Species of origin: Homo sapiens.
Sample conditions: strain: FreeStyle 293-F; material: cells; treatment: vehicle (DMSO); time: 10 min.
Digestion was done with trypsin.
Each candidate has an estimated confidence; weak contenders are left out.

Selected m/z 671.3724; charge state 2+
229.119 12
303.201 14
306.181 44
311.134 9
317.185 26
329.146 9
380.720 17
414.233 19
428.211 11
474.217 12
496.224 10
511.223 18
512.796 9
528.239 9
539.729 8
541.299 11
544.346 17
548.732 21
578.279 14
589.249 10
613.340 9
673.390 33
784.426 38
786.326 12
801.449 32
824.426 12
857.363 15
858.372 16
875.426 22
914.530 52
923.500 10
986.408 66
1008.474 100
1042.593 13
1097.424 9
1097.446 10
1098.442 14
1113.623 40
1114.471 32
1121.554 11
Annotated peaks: none
Candidates: none found